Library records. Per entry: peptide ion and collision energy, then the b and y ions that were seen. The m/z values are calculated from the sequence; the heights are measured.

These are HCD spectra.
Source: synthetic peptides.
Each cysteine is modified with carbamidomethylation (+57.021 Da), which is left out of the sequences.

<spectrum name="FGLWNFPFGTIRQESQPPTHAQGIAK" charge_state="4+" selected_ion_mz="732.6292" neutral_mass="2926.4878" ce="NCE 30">
<mz_array>147.1128 205.0972 218.1499 318.1812 388.2554 461.7589 504.2605 510.2853 516.3140 587.3511 618.3035 621.3342 640.3413 689.3641 721.7150 765.3719 770.7379 808.7521 824.4317 825.4577 870.7786 880.9738 922.5105 931.4976 960.0083 1019.5632 1033.5425 1082.0688 1155.6031 1212.6245 1234.6538</mz_array>
<intensity_array>7 18 6 10 1 1 7 46 1 6 6 3 4 8 100 6 38 11 2 2 3 2 11 2 19 26 14 59 8 4 2</intensity_array>
<label>"y1" "b2" "y2" "b3" "y4" "y9++" "b4" "y10++" "y5" "y6" "b5" "y17+++" "y18+++" "y19+++" "y20+++" "b6" "y21+++" "y22+++" "y15++" "y8" "y23+++" "y16++" "y9" "y17++" "y18++" "y10" "y19++" "y20++" "y21++" "y22++" "y12"</label>
</spectrum>

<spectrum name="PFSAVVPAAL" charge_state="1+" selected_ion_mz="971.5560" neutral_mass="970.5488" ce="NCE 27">
<mz_array>245.1284 332.1605 371.2289 403.1976 470.2973 502.2660 601.3344 698.3872 769.4243 840.4614</mz_array>
<intensity_array>6 11 27 31 13 100 81 4 4 8</intensity_array>
<label>"b2" "b3" "y4" "b4" "y5" "b5" "b6" "b7" "b8" "b9"</label>
</spectrum>

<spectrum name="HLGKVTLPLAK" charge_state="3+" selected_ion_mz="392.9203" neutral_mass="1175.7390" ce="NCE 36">
<mz_array>147.1128 214.6470 218.1499 251.1503 268.1712 308.1717 331.2340 375.2371 428.2867 436.2667 535.3351 541.3708 636.3828 642.4185 741.4869</mz_array>
<intensity_array>59 13 83 100 8 13 26 7 88 15 3 4 4 8 2</intensity_array>
<label>"y1" "y4++" "y2" "b2" "b5++" "b3" "y3" "b7++" "y4" "b4" "b5" "y5" "b6" "y6" "y7"</label>
</spectrum>